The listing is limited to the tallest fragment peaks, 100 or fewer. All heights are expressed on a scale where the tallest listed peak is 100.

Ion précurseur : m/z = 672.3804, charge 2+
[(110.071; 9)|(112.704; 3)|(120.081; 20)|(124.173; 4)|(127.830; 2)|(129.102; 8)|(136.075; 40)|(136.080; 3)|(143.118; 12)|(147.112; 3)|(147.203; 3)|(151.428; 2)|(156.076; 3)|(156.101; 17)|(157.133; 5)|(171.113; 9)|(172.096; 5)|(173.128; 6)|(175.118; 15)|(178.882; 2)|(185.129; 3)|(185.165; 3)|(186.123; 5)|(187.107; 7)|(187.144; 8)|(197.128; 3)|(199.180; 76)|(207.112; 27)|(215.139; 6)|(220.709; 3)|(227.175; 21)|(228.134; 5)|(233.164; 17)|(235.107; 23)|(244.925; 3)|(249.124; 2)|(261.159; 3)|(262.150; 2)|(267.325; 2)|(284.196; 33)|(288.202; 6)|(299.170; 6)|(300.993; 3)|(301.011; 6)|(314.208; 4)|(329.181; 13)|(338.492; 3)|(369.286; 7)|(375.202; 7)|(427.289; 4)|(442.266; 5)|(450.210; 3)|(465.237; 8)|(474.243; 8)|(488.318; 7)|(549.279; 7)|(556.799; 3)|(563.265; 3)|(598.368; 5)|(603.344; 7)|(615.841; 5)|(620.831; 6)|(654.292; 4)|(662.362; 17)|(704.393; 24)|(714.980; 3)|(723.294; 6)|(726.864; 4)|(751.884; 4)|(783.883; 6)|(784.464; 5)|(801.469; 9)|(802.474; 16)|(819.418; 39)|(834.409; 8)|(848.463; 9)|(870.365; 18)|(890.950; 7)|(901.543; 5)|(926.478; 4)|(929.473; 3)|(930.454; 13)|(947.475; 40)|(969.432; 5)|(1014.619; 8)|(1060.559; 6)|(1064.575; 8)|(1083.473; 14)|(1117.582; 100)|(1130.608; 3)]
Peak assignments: 175.118 -> y1+ +R | 288.202 -> y2+ +L | 488.318 -> y3+ +K[+72.0211] | 603.344 -> y4+ +D | 704.393 -> y5+ +T | 819.418 -> y6+ +D | 947.475 -> y7+ +Q | 474.243 -> y7++ | 1060.559 -> y8+ +L | 1117.582 -> y9+ +G | 615.841 -> y10++ +I | 227.175 -> b2+ +LI | 284.196 -> b3+ +G | 929.473 -> y7-H2O+ | 930.454 -> y7-NH3+ | 465.237 -> y7-H2O++ | 199.180 -> a2+ | 143.118 -> internal IG-CO | 171.113 -> internal IG | 299.170 -> internal GLQ | 314.208 -> internal K[+72.0211]L
Best hit: LIGLQDTDK[+72.0211]LR (fairly confident, 90%)
PTMs: lactylation on K9; Formula: C58H102N16O20; Calculated monoisotopic mass: 1342.7456 Da; Bond coverage: 10 of 10; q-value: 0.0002; Residues whose order the peaks leave open: none

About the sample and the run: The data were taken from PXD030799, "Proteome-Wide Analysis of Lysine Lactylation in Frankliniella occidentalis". The sample derives from Frankliniella sp. BIOUG14947-G11. Sample conditions: material: whole insect; extract: anti-lactyllysine immunoaffinity enrichment. Cleavage enzyme: trypsin. Spectra were acquired by HCD fragmentation; the instrument was Q Exactive HF.